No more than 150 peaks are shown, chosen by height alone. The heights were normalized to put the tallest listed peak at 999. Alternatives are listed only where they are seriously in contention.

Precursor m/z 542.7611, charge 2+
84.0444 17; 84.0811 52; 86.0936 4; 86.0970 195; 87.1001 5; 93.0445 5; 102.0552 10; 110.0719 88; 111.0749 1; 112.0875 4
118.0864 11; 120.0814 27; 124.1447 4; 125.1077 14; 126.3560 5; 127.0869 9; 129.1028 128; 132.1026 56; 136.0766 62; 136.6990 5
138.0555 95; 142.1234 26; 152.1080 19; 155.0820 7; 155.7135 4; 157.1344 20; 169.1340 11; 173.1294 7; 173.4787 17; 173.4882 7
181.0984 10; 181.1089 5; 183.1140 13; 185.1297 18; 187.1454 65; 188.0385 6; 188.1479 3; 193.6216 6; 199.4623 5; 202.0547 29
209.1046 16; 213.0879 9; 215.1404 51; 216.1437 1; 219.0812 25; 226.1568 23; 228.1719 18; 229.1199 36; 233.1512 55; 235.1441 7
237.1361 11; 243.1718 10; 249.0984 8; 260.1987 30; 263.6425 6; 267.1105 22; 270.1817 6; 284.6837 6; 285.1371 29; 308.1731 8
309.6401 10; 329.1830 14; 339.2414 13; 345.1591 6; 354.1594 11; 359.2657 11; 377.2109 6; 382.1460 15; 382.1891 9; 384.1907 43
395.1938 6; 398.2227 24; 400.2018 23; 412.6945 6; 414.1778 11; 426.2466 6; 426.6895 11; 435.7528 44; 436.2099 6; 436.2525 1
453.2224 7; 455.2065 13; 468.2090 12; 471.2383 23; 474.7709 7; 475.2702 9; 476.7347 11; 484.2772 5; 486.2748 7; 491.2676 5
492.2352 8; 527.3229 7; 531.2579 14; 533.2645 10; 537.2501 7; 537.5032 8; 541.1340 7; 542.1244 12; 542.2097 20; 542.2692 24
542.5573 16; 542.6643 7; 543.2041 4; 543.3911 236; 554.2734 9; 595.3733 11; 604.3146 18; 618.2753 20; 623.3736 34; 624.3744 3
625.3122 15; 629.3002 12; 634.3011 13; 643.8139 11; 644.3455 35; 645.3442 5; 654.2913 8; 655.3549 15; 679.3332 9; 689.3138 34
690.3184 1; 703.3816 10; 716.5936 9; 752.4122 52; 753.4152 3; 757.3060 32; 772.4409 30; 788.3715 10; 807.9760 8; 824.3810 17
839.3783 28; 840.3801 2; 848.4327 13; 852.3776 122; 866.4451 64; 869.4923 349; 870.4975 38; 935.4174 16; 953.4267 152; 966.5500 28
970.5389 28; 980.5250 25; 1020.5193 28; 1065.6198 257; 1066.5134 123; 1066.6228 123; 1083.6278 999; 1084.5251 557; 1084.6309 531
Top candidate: AM[+15.9949]YVHAYTL (high, 99%)
Theoretical neutral mass: 1083.5059 Da
Intensity explained: 28%
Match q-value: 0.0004
Source protein: Proteasome subunit alpha type-3 (PSMA3, P25788)
Organism: Homo sapiens
What each peak is:
* 132.1026 = y1
* 233.1512 = y2
* 604.3146 = y5
* 703.3816 = y6
* 866.4451 = y7
* 219.0812 = b2
* 382.1460 = b3
* 618.2753 = b5
* 309.6401 = b5 2+
* 689.3138 = b6
* 345.1591 = b6 2+
* 852.3776 = b7
* 426.6895 = b7 2+
* 953.4267 = b8
* 215.1404 = y2-H2O
* 848.4327 = y7-H2O
* 155.0820 = b2-CH4SO
* 554.2734 = b5-CH4SO
* 625.3122 = b6-CH4SO
* 935.4174 = b8-H2O
* 468.2090 = b8-H2O 2+
* 824.3810 = a7
* 1084.5251 = parent
* 308.1731 = int VHA
* 400.2018 = int YVH
* 471.2383 = int YVHA
* 86.0970 = Imm-L/I
* 110.0719 = Imm-H
* 136.0766 = Imm-Y
* 87.1001 = Imm-L/I iso1
* 111.0749 = Imm-H iso1
* 216.1437 = y2-H2O iso1
* 690.3184 = b6 iso1
Likely interfering peptide: LTPKLFHEV/2 at m/z 542.31, with y1 118.0864, y3 384.1907, y4 531.2579, y5 644.3455, y6 772.4409, y7 869.4923, b8 966.5500, y8 970.5389

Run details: The biological material was derived from Homo sapiens. A protease was not used on the sample before the peptides were measured. Recorded on Orbitrap Fusion.